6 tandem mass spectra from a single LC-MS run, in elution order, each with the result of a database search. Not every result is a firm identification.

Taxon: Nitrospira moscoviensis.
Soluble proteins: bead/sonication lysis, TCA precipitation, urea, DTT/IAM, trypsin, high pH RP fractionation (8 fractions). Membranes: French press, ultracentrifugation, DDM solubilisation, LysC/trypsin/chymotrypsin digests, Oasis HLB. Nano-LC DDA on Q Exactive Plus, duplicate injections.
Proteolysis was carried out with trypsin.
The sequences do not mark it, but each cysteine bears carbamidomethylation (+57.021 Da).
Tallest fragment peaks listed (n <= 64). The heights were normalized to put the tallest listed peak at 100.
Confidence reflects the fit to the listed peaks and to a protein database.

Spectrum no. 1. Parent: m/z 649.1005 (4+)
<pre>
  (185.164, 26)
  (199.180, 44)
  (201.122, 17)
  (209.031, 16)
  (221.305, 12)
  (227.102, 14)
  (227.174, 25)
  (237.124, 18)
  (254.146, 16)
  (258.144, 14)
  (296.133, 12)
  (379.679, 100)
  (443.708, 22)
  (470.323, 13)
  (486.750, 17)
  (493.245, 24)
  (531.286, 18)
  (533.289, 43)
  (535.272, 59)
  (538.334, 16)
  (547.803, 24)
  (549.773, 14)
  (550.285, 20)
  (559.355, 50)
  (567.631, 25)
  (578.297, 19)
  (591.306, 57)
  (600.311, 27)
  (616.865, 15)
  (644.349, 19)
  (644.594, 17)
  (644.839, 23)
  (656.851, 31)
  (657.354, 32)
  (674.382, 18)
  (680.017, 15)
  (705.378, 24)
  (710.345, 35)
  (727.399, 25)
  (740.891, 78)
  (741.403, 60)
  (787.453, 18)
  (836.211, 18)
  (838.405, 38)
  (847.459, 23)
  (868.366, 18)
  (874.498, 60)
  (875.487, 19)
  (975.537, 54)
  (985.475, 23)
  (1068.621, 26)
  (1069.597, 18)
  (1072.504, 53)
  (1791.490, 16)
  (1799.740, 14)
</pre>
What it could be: {"RRGSEGDQVLTIPAHTSLDLGTLR with an M+1 precursor": "99%"}
Annotation: SL internal at 201.122; b7^2+ at 379.679; b8^2+ at 443.708; b9^2+ at 493.245; y10-H2O^2+ at 547.803; y5 at 559.355; b11-H2O^2+ at 591.306; b11^2+ at 600.311; precursor-H2O^4+ at 644.349; precursor-NH3^4+ at 644.594; precursor-NH3^4+ M+1 at 644.839; b12^2+ at 656.851; y6-NH3 at 657.354; y6 at 674.382; b13^2+ at 705.378; b14^2+ at 740.891; y7 at 787.453; y8 at 874.498; y9 at 975.537; b9 at 985.475

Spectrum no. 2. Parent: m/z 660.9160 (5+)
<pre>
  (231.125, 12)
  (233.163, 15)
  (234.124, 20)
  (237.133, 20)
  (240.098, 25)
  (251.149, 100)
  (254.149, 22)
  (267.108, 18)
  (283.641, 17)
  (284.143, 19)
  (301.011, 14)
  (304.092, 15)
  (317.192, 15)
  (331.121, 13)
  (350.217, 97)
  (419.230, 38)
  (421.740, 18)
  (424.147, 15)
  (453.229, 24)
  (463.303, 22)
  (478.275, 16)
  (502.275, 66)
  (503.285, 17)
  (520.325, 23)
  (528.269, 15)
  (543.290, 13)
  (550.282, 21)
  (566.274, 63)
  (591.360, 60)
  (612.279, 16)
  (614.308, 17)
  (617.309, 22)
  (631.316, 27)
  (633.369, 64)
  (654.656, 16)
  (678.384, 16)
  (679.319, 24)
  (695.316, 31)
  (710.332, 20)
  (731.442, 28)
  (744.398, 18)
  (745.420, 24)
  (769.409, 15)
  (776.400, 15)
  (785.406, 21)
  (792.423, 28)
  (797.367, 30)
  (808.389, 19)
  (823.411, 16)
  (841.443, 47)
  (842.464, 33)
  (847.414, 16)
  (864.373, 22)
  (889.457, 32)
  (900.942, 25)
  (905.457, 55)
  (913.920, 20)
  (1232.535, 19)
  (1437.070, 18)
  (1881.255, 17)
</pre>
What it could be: {"IHVIGASNEQN[Deamidated]GMFSVEKHEWPIEPFM[Oxidation]R with an M+1 precursor": "80%"}
Annotation: b2 at 251.149; y4^2+ at 283.641; y4^2+ M+1 at 284.143; SNE internal at 331.121; b3 at 350.217; y7^2+ at 453.229; b4 at 463.303; y4-CH4SO at 502.275; b5 at 520.325; y4 at 566.274; b6 at 591.360; y5-CH4SO at 631.316; b7 at 678.384; y10^2+ at 679.319; y5 at 695.316; y6-CH4SO at 744.398; b8 at 792.423; y6 at 808.389; y14^2+ at 900.942; y7 at 905.457

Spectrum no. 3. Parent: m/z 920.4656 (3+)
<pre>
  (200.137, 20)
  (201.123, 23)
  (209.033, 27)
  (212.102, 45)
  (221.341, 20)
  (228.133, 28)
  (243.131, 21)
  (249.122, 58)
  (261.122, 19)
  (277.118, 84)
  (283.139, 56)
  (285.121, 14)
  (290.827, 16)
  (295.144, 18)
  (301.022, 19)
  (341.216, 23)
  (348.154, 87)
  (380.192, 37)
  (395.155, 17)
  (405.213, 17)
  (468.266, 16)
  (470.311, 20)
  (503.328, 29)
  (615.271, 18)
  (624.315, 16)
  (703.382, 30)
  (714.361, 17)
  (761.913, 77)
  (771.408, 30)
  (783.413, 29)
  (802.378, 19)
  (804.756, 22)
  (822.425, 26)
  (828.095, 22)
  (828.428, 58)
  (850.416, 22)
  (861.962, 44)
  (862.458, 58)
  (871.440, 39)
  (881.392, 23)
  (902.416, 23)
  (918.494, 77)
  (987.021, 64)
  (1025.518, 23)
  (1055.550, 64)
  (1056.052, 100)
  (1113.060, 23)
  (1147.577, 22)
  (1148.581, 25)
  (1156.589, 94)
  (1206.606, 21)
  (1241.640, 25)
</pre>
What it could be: {"FEAVSDHHLAEIRDIIESELAHAR with an M+1 precursor": "90%"}
Annotation: EI internal at 243.131; a2 at 249.122; b2 at 277.118; b3 at 348.154; y13^2+ at 761.913; y7 at 783.413; b14-NH3^2+ at 802.378; y22^3+ at 828.095; y22^3+ M+1 at 828.428; y15^2+ at 861.962; y15^2+ M+1 at 862.458; y16^2+ at 918.494; y17^2+ at 987.021; y9 at 1025.518; y18^2+ at 1055.550; y18^2+ M+1 at 1056.052; y19^2+ at 1113.060; y20-H2O^2+ at 1147.577; y20^2+ at 1156.589; y22^2+ at 1241.640

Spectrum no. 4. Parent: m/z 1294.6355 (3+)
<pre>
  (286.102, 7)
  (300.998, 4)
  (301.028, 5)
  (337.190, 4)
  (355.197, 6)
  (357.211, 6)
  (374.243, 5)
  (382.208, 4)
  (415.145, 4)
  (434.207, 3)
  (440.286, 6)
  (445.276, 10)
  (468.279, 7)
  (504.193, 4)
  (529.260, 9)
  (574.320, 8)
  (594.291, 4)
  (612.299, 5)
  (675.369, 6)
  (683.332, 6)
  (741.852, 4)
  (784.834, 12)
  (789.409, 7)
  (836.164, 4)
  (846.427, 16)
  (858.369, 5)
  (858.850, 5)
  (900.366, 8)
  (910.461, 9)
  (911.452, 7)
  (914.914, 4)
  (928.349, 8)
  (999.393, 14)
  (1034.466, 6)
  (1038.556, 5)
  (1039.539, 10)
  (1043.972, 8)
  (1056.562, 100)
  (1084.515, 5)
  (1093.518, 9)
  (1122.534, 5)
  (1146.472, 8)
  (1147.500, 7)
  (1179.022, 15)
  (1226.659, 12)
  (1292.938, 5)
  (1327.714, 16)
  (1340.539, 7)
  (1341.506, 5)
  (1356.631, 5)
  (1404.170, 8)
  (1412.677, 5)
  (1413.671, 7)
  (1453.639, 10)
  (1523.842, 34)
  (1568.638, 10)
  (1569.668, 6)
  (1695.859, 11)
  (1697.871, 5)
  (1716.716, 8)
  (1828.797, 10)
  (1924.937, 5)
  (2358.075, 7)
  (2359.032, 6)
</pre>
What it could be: {"DTSEAETGHAFGHLDFLKEVGDPVTGIPIGNTEANLK with an M+2 precursor": "99%"}
Annotation: b3-H2O at 286.102; PVTG internal at 355.197; y3-NH3 at 357.211; y3 at 374.243; PIGN internal at 382.208; b4-H2O at 415.145; y4 at 445.276; PVTGI internal at 468.279; b5 at 504.193; y5 at 574.320; PIGNTE internal at 612.299; y6 at 675.369; b15^2+ at 784.834; y7 at 789.409; y8 at 846.427; b16^2+ at 858.369; a9 at 900.366; b17^2+ at 914.914; b9 at 928.349; b10 at 999.393; b19-H2O^2+ at 1034.466; y10-H2O at 1038.556; y10-NH3 at 1039.539; y10 at 1056.562; b20-NH3^2+ at 1084.515; b11 at 1146.472; b22^2+ at 1179.022; y12 at 1226.659; y13 at 1327.714; b13 at 1340.539; b27-NH3^2+ at 1404.170; b27^2+ at 1412.677; b14 at 1453.639; y15 at 1523.842; b15 at 1568.638; y17 at 1695.859; b17 at 1828.797

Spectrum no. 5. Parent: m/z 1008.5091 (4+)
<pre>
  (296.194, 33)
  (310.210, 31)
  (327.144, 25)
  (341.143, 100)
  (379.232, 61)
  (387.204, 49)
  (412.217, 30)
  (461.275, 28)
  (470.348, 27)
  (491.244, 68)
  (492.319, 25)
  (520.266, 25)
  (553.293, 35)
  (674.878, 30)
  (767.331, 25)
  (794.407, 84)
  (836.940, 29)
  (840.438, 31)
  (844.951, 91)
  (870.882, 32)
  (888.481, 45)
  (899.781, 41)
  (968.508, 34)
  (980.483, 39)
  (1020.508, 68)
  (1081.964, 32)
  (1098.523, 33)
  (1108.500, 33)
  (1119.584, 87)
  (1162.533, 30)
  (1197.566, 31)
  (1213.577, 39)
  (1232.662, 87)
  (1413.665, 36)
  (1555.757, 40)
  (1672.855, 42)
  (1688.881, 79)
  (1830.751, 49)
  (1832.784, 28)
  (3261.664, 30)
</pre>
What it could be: {"RLTPEQCWAAAEECGAPIVSIPGGEPLIHPEMATIVK with an M+3 precursor": "60%"}
Annotation: y12^2+ at 674.878; y16^2+ at 844.951; y8 at 888.481; b10 at 1213.577; b12 at 1413.665; y16 at 1688.881; b16 at 1830.751

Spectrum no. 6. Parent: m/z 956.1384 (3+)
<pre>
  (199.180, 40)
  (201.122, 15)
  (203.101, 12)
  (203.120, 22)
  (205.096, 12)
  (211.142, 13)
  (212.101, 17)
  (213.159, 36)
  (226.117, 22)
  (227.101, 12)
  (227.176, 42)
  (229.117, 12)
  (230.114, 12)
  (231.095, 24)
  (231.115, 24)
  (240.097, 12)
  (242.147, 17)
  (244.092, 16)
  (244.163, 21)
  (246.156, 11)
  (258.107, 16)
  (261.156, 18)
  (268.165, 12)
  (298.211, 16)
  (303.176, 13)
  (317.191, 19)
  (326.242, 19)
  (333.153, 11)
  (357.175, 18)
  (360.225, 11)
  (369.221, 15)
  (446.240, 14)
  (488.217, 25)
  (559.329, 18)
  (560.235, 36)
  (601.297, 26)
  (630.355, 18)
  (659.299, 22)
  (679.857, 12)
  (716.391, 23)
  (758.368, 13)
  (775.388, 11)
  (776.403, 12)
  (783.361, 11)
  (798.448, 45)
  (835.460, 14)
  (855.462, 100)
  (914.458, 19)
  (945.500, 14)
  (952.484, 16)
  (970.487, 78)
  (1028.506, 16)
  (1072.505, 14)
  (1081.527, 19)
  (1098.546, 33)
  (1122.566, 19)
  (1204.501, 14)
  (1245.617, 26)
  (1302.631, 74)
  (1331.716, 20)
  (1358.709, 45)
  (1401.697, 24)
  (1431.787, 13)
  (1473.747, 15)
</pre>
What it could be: {"MVEQISTP[Oxidation]EGFEVVGFQDGPAALEAAR with an M+2 precursor": "90%"}
Annotation: IS internal at 201.122; a2 at 203.120; GF internal at 205.096; GPA internal at 226.117; VE internal at 229.117; EQ-CO internal at 230.114; b2 at 231.115; EQ-H2O internal at 240.097; QI internal at 242.147; QD internal at 244.092; y2 at 246.156; EQ internal at 258.107; y3 at 317.191; GFQ internal at 333.153; VEQ internal at 357.175; y4 at 446.240; b4 at 488.217; b5 at 601.297; y6 at 630.355; y8 at 798.448; y9 at 855.462; y10-H2O at 952.484; y10 at 970.487; y11-NH3 at 1081.527; y11 at 1098.546; y12 at 1245.617; y13 at 1302.631; y14 at 1401.697